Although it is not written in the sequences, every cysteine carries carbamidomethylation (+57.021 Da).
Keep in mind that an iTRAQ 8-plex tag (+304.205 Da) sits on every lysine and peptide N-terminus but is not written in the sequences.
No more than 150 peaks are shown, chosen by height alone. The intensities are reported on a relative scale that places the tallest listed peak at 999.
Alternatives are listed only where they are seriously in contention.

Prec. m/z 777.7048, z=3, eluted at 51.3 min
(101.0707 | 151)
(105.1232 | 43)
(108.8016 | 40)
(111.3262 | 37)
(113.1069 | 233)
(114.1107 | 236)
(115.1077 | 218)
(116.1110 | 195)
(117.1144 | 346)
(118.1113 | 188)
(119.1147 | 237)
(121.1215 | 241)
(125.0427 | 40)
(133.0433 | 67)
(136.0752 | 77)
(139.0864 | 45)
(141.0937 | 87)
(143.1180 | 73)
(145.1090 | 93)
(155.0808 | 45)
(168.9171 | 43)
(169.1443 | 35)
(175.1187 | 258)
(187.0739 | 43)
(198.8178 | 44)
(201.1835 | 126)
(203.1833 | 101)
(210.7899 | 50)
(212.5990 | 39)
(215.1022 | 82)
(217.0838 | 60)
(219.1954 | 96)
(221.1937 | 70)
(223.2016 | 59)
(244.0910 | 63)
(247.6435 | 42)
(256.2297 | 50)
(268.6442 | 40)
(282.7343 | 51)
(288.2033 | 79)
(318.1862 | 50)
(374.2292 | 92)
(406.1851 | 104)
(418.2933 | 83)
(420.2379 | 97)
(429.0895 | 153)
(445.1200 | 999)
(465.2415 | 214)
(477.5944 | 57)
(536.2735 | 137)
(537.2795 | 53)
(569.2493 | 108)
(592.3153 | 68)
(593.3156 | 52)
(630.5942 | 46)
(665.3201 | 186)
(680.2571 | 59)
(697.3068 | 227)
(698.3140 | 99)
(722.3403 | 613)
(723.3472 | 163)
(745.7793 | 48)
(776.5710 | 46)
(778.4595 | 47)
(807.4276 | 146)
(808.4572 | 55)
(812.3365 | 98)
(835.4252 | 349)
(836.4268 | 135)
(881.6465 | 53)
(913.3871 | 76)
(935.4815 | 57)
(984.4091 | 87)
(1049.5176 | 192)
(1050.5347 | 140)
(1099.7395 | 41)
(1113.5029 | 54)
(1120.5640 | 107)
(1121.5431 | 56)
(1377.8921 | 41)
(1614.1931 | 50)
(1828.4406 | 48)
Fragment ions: 101.0707 -> imm(Q), 113.1069 -> reporter ion, 114.1107 -> reporter ion, 115.1077 -> reporter ion, 116.1110 -> reporter ion, 117.1144 -> reporter ion, 118.1113 -> reporter ion, 119.1147 -> reporter ion, 121.1215 -> reporter ion, 133.0433 -> imm(C(cam)), 136.0752 -> imm(Y), 175.1187 -> y1, 187.0739 -> int(EG), 215.1022 -> int(VD), 217.0838 -> int(TD), 244.0910 -> int(DQ), 406.1851 -> y3, 465.2415 -> b1, 536.2735 -> b2, 537.2795 -> b2 iso1, 569.2493 -> y4, 665.3201 -> b3, 697.3068 -> y5, 698.3140 -> y5 iso1, 722.3403 -> b4, 723.3472 -> b4 iso1, 807.4276 -> a5, 812.3365 -> y6, 835.4252 -> b5, 836.4268 -> b5 iso1, 913.3871 -> y7, 984.4091 -> y8, 1049.5176 -> b7, 1050.5347 -> b7 iso1, 1120.5640 -> b8
First choice: CAEGLVDAVQATDQYCAR, confident
Mods: only the fixed ones
Matched intensity: 61%
Bond coverage: 14 of 17
Protein: Conserved oligomeric Golgi complex subunit 1 (Cog1, A0A8I6AFV4)
Residues: 94-111
Measured neutral mass: 2330.093 Da
Residues the ladder does not order: V6-D7, V9-Q10, C16-A17

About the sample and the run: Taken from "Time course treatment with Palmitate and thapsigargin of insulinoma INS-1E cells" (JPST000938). The sample was sourced from Rattus rattus. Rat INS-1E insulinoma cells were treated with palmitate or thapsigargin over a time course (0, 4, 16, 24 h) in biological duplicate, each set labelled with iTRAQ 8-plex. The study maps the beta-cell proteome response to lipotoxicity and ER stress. Recorded for this sample: material: INS-1E insulinoma cells; strain: INS-1E. Enzyme: trypsin. Which instrument and fragmentation? LTQ Orbitrap Velos and HCD.